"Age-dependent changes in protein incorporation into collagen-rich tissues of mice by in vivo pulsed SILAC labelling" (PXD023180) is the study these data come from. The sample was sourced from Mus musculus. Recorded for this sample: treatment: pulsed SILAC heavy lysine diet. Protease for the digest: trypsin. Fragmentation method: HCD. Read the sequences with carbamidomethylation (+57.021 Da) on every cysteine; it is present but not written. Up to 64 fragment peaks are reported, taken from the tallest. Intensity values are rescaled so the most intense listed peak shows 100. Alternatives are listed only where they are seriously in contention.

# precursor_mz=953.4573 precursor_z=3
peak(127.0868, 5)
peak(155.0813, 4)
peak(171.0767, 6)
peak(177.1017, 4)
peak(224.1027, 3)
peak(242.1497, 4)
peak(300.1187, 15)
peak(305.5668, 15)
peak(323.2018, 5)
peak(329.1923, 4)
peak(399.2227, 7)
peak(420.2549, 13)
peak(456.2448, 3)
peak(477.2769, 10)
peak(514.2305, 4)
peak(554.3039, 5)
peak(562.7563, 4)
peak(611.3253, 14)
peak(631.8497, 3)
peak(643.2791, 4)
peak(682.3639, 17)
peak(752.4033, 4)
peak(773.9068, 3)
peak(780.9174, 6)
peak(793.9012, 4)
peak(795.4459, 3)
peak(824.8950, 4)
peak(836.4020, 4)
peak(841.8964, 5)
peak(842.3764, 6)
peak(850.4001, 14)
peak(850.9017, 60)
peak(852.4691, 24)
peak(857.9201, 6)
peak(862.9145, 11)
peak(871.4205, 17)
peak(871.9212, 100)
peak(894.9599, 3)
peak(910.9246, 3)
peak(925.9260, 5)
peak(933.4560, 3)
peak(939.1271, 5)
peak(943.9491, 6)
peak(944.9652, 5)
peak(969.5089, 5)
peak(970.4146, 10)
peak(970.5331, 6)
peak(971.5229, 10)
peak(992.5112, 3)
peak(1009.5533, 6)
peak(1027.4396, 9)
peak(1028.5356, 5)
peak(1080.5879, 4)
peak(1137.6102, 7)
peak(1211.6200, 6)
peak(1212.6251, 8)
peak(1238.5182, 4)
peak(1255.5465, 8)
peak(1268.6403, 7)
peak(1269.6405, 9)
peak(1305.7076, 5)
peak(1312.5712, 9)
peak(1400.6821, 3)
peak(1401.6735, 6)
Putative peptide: QGDRGEAGAQGPMGPSGPAGAR(cit)GIAGPQGPR (confidence 90%)
Modified residues: citrullination on R22 | Monoisotopic mass: 2857.3638 Da | Mass error: -4.8 ppm | Intensity explained: 24% | Bond coverage: 16 of 30 | From protein: Collagen alpha-1(II) chain (Col2a1, P28481) | Location: 1085-1115 | Protein's organism: Mus musculus | Order not fixed by the main ion series: Q1-G5, A7-A9, Q10-P12, P15-G17, P18-A19, P27-Q28, G29-R31
Interpreted peaks: 242.1497 internal GIA, 329.1923 y3, 514.2305 b5, 554.3039 y5, 562.7563 b12++, 611.3253 y6, 643.2791 b6, 682.3639 y7, 773.9068 y17++, 793.9012 y18-NH3++, 795.4459 y8, 842.3764 b9, 852.4691 y9, 1009.5533 y10, 1080.5879 y11, 1137.6102 y12, 1238.5182 b13-NH3, 1255.5465 b13, 1305.7076 y14, 1312.5712 b14